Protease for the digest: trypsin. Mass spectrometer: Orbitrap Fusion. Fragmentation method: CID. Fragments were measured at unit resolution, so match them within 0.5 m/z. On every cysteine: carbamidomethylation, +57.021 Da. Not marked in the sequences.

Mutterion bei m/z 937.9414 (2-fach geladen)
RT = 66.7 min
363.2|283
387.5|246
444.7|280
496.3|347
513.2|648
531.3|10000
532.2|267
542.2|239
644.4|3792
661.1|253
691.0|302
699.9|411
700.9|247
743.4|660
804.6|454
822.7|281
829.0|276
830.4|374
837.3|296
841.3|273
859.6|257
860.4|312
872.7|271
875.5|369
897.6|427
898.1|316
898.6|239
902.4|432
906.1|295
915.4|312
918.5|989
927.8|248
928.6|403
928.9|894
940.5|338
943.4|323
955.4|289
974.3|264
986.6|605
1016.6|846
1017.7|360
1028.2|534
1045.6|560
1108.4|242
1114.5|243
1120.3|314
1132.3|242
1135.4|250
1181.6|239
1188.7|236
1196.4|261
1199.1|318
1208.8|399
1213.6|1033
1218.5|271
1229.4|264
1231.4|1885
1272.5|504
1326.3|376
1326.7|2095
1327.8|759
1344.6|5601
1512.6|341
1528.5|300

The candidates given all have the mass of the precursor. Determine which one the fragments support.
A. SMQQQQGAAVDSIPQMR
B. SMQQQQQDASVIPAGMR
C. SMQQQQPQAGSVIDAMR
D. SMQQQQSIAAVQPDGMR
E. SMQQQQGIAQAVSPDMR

B (SMQQQQQDASVIPAGMR). How many b and y ions match? 10 for A, 17 for B, 4 for C, 6 for D and 5 for E.

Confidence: near certain, 99%
Marked peaks: {"y3": 363.2, "y5-H2O": 513.2, "y5": 531.3, "y5 13C": 532.2, "y6": 644.4, "y7": 743.4, "y15++": 829.0, "y8": 830.4, "b7-H2O": 841.3, "b7": 859.6, "parent-H2O++": 928.9, "b8": 974.3, "y10": 1016.6, "y10 13C": 1017.7, "b9": 1045.6, "b10-H2O": 1114.5, "b11-H2O": 1213.6, "b11": 1231.4, "y12": 1272.5, "b12-H2O": 1326.7, "b12-H2O 13C": 1327.8, "b12": 1344.6, "b14": 1512.6}